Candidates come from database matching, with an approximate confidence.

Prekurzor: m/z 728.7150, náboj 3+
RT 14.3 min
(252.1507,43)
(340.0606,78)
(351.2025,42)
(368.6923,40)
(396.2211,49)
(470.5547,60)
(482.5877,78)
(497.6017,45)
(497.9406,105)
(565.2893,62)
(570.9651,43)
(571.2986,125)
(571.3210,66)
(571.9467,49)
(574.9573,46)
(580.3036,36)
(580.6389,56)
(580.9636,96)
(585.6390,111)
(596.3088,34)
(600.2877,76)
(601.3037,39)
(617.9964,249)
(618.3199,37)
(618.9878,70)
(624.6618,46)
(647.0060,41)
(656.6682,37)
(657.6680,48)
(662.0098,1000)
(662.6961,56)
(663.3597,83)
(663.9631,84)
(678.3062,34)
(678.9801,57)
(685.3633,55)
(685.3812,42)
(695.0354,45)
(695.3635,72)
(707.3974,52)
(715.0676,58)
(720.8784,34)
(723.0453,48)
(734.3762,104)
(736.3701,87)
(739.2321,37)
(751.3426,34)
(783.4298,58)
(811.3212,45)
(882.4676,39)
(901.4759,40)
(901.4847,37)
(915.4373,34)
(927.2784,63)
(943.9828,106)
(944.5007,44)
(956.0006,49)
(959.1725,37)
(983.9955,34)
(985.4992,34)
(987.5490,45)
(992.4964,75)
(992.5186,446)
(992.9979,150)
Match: TVPQYKYAAGVRNPQQHLN
Probability: 0.90
PTMs: none
Precursor mass error: -0.2 ppm
Matched intensity: 41%
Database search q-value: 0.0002
Source protein: Polyadenylate-binding protein 1 (Pabpc1, P29341)
Position in protein: 507-525
Peak assignments: 736.3701 is y6 | 368.6923 is y6 2+ | 734.3762 is y13 2+ | 943.9828 is y16 2+ | 992.5186 is y17 2+ | 662.0098 is y17 3+ | 695.0354 is y18 3+ | 901.4759 is b16 2+ | 983.9955 is y17-NH3 2+ | 571.2986 is b5-H2O | 723.0453 is p-NH3 3+ | 695.3635 is y18 3+ M+1

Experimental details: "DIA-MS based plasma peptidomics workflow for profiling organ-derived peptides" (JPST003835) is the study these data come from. The biological source of the sample is Mus musculus. No protease digestion was performed before the peptides were measured. MS/MS acquired on timsTOF HT.